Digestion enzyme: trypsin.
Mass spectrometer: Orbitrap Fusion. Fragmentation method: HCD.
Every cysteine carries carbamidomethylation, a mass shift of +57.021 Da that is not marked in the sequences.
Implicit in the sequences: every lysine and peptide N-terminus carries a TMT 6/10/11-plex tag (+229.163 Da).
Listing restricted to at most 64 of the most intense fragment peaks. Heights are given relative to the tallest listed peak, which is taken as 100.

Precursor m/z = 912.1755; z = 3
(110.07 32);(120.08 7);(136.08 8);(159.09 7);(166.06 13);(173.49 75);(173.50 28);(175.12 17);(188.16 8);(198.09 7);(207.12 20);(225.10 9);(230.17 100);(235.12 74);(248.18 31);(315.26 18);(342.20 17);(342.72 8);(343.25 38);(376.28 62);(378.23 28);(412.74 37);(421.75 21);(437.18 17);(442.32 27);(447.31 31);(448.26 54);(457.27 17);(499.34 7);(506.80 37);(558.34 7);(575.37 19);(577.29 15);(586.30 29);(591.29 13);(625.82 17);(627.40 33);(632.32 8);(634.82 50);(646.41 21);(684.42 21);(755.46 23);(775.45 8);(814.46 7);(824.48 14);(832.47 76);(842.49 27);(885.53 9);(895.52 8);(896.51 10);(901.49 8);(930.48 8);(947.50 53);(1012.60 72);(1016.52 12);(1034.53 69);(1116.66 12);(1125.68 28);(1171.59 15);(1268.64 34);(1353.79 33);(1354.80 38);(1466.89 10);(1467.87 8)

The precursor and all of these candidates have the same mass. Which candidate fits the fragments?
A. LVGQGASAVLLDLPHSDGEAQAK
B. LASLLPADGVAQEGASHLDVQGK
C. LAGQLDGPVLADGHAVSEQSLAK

Choice A, LVGQGASAVLLDLPHSDGEAQAK. b and y ions with a match: 23 for A, 3 for B and 3 for C.

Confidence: high
Explained peaks:
m/z 110.07: H immonium
m/z 207.12: internal PH-CO
m/z 225.10: internal HS
m/z 230.17: tag ion
m/z 235.12: internal PH
m/z 315.26: a1
m/z 342.20: internal LLD
m/z 343.25: b1
m/z 376.28: y1
m/z 437.18: internal PHSD
m/z 442.32: b2
m/z 447.31: y2
m/z 499.34: b3
m/z 558.34: y3-NH3
m/z 575.37: y3
m/z 577.29: y9-H2O 2+
m/z 586.30: y9 2+
m/z 625.82: y10-H2O 2+
m/z 627.40: b4
m/z 634.82: y10 2+
m/z 646.41: y4
m/z 684.42: b5
m/z 755.46: b6
m/z 775.45: y5
m/z 814.46: y6-H2O
m/z 824.48: b7-H2O
m/z 832.47: y6
m/z 842.49: b7
m/z 895.52: b8-H2O
m/z 896.51: b8-NH3
m/z 947.50: y7
m/z 1012.60: b9
m/z 1016.52: y8-H2O
m/z 1034.53: y8
m/z 1125.68: b10
m/z 1171.59: y9
m/z 1268.64: y10
m/z 1353.79: b12
m/z 1354.80: b12 isotope
m/z 1466.89: b13